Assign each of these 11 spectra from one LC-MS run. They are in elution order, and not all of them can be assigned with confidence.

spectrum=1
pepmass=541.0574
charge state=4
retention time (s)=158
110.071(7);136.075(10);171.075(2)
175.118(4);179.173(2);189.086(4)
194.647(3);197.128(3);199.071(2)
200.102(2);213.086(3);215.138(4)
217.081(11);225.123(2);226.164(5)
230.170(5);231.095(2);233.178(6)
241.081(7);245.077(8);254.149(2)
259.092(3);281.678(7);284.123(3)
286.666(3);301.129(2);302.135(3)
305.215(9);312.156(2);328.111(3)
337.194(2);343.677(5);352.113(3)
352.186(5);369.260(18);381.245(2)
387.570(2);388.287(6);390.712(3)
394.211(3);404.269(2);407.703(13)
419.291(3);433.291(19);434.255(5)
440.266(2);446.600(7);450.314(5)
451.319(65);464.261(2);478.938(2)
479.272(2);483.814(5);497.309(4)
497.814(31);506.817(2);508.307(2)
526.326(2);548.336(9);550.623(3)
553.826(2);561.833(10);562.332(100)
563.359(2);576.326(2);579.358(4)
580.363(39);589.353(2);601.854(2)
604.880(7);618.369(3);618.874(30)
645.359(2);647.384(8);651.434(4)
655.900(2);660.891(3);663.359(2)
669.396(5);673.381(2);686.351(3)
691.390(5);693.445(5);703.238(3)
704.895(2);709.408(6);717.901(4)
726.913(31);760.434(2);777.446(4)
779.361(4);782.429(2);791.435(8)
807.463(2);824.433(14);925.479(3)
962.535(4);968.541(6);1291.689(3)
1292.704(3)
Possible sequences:
- [TMTpro]-K[TMTpro]QEELTDEEK[TMTpro], 99%
Precursor error: -4.2 ppm
Share of listed intensity explained: 64%
Bonds covered: 9 of 9
Taxon: Homo sapiens
Order not fixed by the main ion series: none
Explained peaks: internal-TD-28 189.086, internal-LT-18 197.128, internal-TD-18 199.071, internal-LT 215.138, internal-TD 217.081, y1^2+ 226.164, internal-EE-28 231.095, internal-EE-18 241.081, internal-DE 245.077, internal-EE 259.092, y2-18^2+ 281.678, intact tag 305.215, b1^2+ 369.260, b2^2+ 433.291, y1 451.319, b3^2+ 497.814, b4-17^2+ 553.826, b4^2+ 562.332, y2 580.363, b5^2+ 618.874, b6-17^2+ 660.891, b6^2+ 669.396, y3-18 691.390, y3 709.408, b7-18^2+ 717.901, b7^2+ 726.913, b8-18^2+ 782.429, b8^2+ 791.435, y4 824.433, y5 925.479

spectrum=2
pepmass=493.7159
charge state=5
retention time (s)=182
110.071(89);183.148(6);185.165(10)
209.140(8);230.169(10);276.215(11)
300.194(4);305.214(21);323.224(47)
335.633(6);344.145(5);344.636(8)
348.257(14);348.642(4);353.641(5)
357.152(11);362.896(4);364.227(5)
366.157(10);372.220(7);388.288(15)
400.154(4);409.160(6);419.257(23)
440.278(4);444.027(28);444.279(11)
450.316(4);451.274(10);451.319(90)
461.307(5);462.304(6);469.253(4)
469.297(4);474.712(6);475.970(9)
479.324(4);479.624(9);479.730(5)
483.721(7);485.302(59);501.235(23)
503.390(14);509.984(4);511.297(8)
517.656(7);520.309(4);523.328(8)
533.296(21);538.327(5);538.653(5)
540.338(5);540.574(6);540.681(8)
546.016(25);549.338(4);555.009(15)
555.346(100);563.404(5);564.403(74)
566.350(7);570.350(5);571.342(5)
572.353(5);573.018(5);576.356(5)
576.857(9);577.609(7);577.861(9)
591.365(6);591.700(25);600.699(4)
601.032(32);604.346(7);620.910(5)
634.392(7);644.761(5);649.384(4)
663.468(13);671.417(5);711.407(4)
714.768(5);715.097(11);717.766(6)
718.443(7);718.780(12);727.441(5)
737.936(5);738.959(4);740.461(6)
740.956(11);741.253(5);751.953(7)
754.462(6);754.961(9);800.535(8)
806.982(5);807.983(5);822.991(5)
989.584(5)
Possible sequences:
- [TMTpro]-NTRK[TMTpro]VAVSLSVHIK[TMTpro], 40%
Explained peaks: H immonium 110.071, intact tag 305.214, b1 419.257, y5^2+ 444.279, y1 451.319, b2 520.309, y2 564.403, b12^3+ 634.392, y4 800.535

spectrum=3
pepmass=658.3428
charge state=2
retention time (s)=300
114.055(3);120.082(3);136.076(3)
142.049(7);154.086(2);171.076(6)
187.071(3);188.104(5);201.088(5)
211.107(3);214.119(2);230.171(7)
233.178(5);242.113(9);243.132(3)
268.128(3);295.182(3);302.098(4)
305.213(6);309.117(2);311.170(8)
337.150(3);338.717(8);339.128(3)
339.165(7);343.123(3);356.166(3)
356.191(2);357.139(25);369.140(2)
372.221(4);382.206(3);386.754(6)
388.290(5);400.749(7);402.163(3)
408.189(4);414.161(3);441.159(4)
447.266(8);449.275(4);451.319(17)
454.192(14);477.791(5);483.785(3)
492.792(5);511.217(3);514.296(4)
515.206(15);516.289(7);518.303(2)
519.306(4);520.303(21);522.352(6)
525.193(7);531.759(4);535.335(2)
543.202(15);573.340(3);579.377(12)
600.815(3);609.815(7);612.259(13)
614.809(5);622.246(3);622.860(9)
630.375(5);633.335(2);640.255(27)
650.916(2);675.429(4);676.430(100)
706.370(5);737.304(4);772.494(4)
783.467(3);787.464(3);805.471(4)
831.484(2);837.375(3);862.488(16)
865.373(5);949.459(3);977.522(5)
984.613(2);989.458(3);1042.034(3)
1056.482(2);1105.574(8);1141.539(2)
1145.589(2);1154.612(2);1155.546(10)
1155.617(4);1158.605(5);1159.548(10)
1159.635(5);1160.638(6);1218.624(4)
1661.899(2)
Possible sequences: unidentified

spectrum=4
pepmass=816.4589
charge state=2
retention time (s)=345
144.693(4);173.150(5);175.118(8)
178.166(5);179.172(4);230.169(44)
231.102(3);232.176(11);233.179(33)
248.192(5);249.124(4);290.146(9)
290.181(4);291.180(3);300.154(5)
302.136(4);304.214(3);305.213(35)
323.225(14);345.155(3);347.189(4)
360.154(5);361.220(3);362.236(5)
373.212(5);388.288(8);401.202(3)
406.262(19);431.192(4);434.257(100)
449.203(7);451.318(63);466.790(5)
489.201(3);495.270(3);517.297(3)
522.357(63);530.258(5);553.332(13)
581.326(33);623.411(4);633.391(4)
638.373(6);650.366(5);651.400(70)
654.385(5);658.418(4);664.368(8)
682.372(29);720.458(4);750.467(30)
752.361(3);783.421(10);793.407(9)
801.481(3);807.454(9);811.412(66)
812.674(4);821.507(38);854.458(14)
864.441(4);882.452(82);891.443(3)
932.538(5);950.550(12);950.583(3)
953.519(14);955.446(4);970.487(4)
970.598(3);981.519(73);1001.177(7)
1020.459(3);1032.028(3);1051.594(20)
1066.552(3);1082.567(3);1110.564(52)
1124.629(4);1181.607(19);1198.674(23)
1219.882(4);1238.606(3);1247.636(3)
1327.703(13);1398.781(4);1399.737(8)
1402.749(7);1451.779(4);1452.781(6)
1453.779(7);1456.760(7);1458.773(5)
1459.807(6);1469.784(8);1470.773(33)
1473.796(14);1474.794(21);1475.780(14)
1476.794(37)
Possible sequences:
- [TMTpro]-EFTEAVEAK[TMTpro], 99%
Precursor error: -1.9 ppm
Share of listed intensity explained: 65%
Bonds covered: 8 of 8
Taxon: Homo sapiens
Order not fixed by the main ion series: none
Explained peaks: internal-FT 249.124, internal-EAV 300.154, internal-TEA 302.136, intact tag 305.213, internal-TEAV 401.202, a1 406.262, b1 434.257, internal-FTEA 449.203, y1 451.318, y7-18^2+ 517.297, y2 522.357, a2 553.332, b2 581.326, y3-18 633.391, y3 651.400, b3-18 664.368, b3 682.372, y4 750.467, a4 783.421, b4-18 793.407, p-18^2+ 807.454, b4 811.412, y5 821.507, a5 854.458, b5-18 864.441, b5 882.452, y6-18 932.538, y6 950.550, b6 981.519, y7 1051.594, a7 1082.567, b7 1110.564, b8 1181.607, y8 1198.674

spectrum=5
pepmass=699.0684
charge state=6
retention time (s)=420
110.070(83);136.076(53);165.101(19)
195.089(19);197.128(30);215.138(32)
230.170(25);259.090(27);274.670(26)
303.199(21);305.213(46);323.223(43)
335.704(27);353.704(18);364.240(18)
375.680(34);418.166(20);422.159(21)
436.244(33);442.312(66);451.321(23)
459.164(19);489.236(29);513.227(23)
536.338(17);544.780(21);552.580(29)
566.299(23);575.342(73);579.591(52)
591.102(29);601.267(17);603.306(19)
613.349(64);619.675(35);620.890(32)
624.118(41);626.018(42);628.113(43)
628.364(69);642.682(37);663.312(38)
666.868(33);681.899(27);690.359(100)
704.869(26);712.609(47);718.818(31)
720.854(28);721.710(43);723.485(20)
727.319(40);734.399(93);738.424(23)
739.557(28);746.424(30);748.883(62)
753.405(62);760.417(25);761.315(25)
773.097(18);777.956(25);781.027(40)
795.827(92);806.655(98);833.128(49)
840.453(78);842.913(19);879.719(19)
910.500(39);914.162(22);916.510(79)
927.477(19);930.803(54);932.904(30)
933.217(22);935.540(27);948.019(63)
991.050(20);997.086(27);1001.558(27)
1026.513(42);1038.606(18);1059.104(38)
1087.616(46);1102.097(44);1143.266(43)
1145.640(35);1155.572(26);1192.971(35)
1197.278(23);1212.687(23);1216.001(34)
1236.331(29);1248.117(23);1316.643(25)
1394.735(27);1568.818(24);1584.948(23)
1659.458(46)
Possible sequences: no confident match

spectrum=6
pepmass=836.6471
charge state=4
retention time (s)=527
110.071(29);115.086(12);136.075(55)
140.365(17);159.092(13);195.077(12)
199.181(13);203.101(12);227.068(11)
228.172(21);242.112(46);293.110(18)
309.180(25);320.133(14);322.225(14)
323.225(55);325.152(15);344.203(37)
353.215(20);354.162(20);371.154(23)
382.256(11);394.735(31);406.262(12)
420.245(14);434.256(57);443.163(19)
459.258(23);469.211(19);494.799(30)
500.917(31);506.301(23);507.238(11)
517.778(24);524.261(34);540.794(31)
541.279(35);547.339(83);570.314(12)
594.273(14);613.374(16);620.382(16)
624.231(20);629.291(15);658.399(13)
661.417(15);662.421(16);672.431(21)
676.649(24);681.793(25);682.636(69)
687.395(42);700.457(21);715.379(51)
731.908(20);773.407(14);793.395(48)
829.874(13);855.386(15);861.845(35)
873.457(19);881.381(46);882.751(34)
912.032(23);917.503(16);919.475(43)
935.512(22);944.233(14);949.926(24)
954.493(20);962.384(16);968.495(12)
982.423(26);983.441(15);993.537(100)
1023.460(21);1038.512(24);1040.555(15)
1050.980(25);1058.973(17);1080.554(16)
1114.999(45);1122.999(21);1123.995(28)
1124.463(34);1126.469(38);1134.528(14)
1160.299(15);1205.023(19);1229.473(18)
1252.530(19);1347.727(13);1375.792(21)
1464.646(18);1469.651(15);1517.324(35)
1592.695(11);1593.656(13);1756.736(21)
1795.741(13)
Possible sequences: not identified

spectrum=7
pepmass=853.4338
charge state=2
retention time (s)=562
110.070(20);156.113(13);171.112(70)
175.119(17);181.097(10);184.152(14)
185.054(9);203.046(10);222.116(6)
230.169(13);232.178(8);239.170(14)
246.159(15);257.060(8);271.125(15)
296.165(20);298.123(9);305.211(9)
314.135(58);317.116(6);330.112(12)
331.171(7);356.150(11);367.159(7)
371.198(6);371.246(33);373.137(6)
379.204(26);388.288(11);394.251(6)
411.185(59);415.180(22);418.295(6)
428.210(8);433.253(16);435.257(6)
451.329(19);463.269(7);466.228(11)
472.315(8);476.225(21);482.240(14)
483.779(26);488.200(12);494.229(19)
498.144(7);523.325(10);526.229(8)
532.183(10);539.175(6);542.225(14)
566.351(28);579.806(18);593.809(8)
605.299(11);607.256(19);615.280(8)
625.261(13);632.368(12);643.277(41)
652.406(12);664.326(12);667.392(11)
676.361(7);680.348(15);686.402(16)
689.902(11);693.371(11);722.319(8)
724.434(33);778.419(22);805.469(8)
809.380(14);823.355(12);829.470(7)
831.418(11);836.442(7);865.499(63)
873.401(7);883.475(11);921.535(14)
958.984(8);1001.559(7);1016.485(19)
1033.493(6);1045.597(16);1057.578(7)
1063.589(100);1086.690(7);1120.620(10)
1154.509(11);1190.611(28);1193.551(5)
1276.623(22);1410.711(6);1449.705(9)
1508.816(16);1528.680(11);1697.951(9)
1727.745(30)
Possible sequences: no reliable match

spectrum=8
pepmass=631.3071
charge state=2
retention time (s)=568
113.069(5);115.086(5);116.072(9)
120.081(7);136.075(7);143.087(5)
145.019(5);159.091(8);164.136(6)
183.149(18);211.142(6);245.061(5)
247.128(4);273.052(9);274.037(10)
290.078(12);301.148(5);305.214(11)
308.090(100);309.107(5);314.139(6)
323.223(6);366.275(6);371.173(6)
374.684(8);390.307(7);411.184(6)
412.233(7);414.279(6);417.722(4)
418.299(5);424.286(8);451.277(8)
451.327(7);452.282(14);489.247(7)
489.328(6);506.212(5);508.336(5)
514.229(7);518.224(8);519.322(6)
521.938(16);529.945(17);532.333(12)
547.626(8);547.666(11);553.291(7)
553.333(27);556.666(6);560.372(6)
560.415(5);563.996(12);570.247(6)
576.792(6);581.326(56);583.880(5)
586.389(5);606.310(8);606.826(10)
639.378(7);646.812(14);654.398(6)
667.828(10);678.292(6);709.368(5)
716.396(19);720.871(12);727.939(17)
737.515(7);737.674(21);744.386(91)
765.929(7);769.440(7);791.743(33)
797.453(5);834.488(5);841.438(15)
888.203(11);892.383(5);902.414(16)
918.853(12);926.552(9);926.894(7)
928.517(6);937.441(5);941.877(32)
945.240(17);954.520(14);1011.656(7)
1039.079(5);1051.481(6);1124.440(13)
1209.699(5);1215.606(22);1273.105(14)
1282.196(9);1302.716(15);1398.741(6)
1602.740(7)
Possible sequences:
- [TMTpro]-FEYPIC[Carbamidomethyl]E, 95%
Precursor error: -2.0 ppm
Share of listed intensity explained: 35%
Bonds covered: 5 of 6
Taxon: Homo sapiens
Order not fixed by the main ion series: C6-E7
Explained peaks: F immonium 120.081, Y immonium 136.075, y2-18 290.078, intact tag 305.214, y2 308.090, internal-PIC[Carbamidomethyl] 371.173, a1 424.286, b1 452.282, y4 518.224, a2 553.333, b2 581.326, a3 716.396, b3 744.386, b4 841.438, b5 954.520

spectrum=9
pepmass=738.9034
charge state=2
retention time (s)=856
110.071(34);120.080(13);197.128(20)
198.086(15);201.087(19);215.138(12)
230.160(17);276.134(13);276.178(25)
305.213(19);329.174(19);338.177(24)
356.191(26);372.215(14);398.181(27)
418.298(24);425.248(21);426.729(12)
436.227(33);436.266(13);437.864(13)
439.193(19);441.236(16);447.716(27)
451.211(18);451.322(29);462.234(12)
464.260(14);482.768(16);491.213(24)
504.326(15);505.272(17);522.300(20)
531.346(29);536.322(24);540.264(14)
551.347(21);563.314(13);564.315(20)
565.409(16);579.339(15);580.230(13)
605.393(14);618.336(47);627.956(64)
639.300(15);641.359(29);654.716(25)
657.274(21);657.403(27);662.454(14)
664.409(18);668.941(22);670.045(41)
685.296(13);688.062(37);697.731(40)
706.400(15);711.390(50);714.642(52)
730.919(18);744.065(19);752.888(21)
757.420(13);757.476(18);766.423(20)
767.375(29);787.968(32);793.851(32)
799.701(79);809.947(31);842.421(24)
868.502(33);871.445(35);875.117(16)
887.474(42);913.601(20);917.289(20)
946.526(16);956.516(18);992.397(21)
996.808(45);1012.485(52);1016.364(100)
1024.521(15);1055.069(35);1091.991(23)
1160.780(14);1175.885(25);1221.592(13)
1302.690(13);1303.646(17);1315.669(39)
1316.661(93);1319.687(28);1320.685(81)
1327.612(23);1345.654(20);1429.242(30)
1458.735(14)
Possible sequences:
- [TMTpro]-MQFMLLFSR, 90%
Precursor error: -2.1 ppm
Share of listed intensity explained: 9%
Bonds covered: 5 of 8
Taxon: Homo sapiens
Order not fixed by the main ion series: M1-Q2, L6-S8
Explained peaks: F immonium 120.080, intact tag 305.213, y4-17 505.272, y4 522.300, a2 536.322, b2 564.315, b3 711.390, y6 766.423, b4 842.421, y8-17 1024.521, b8 1302.690

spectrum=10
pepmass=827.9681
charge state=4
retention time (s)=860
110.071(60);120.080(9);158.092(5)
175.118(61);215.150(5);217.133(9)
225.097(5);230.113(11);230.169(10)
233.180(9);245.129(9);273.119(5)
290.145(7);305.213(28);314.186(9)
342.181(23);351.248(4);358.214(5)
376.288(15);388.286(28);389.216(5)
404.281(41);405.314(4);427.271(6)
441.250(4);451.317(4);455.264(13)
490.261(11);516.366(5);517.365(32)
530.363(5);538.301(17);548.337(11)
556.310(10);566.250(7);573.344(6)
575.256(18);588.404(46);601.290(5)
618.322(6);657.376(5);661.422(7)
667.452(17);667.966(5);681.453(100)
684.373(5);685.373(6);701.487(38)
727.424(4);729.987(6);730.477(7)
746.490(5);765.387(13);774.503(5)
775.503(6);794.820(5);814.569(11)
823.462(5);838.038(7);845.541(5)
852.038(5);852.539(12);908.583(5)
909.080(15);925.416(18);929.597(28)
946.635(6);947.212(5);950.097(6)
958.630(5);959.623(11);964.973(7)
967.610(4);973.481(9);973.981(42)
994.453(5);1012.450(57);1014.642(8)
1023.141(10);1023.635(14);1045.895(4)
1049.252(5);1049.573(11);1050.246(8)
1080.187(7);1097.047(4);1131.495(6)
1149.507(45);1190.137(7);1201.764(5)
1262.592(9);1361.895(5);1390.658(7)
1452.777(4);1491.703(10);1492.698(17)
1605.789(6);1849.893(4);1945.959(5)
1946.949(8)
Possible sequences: none found

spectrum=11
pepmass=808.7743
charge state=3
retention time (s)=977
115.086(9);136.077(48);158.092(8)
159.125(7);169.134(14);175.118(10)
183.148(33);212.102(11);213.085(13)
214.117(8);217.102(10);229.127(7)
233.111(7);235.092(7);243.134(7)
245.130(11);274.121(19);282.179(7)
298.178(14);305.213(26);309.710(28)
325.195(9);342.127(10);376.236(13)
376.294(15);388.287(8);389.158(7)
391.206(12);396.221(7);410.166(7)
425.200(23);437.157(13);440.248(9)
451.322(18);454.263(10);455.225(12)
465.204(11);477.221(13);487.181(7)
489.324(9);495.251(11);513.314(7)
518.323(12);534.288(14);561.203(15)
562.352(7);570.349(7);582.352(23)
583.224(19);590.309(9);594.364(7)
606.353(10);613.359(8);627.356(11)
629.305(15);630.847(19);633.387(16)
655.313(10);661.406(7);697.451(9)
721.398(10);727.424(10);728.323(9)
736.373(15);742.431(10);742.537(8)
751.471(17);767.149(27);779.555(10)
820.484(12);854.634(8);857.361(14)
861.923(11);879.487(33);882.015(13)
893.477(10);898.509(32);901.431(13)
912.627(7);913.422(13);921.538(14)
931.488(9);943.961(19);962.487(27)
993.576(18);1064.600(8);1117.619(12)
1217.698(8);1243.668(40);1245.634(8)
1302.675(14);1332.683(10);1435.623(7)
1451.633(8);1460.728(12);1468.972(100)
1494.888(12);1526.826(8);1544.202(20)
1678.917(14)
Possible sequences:
- [TMTpro]-VAIYM[Oxidation]PVSPLAVAAMLAC[Carbamidomethyl]AR, 90%
Precursor error: -2.2 ppm
Share of listed intensity explained: 19%
Bonds covered: 7 of 19
Taxon: Homo sapiens
Order not fixed by the main ion series: V1-Y4, P6-S8, P9-A11, V12-M15, A17-A19
Explained peaks: Y immonium 136.077, y1-17 158.092, y1 175.118, y2-17 229.127, intact tag 305.213, a1 376.294, y3-17 389.158, y4 477.221, y5 590.309, b4 751.471, b5 898.509, y9 962.487, y12 1243.668, y15 1526.826

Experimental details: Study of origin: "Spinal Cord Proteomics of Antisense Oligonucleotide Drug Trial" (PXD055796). Sample organism: Homo sapiens. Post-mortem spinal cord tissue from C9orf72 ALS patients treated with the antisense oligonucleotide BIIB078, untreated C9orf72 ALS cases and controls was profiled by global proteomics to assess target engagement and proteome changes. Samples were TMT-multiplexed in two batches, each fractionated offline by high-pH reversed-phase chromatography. Experimental condition: run type: fraction series; material: spinal cord tissue; extract: high-pH reversed-phase peptide fraction; fraction: 57. Proteins were subjected to digestion with trypsin. Recorded with HCD fragmentation (instrument: Orbitrap Astral).